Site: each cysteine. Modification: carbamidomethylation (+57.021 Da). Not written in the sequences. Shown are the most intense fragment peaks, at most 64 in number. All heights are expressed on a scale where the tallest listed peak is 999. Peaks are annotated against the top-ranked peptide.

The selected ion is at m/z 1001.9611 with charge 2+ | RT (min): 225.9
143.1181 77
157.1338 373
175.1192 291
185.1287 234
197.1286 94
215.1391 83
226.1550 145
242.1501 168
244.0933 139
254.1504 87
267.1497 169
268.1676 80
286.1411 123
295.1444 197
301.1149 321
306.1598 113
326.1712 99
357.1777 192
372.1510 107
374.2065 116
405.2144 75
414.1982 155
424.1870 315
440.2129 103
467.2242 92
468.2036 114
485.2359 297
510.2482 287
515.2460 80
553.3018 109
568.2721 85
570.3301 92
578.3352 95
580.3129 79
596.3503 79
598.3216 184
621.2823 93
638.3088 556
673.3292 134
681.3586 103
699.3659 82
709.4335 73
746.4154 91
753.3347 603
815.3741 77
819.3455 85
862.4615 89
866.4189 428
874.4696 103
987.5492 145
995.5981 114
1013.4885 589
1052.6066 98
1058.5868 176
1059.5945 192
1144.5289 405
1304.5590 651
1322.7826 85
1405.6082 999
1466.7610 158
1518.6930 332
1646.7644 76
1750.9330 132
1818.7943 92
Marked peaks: 175.1192 y1 +R, 306.1598 y2 +M, 510.2482 y4 +GF, 638.3088 y5 +Q, 753.3347 y6 +D, 866.4189 y7 +I, 1013.4885 y8 +F, 1144.5289 y9 +M, 1304.5590 y10 +C, 1405.6082 y11 +T, 1518.6930 y12 +L, 1646.7644 y13 +Q, 1818.7943 y15 +GD, 185.1287 b2 +AI, 242.1501 b3 +G, 357.1777 b4 +D, 485.2359 b5 +Q, 598.3216 b6 +L, 699.3659 b7 +T, 621.2823 y5-NH3, 467.2242 b5-H2O, 580.3129 b6-H2O, 681.3586 b7-H2O, 157.1338 a2, 197.1286 int. LT-H2O, 215.1391 int. LT, 244.0933 int. DQ, 286.1411 int. IGD, 301.1149 int. GDQ, 414.1982 int. IGDQ
Sequence: AIGDQLTCMFIDQGFMR (prob. 99%)
Mass error: -1.7 ppm | Matched intensity: 67% | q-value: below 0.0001 | Neutral mass: 2001.908 Da | Stretches of unproven order: A1-I2, G14-F15

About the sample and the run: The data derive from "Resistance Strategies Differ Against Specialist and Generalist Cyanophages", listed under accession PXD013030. Sample conditions: organism: Synechococcus; treatment: cyanophage infection. Protease used: trypsin. Mass spectrometer Q Exactive, fragmentation HCD.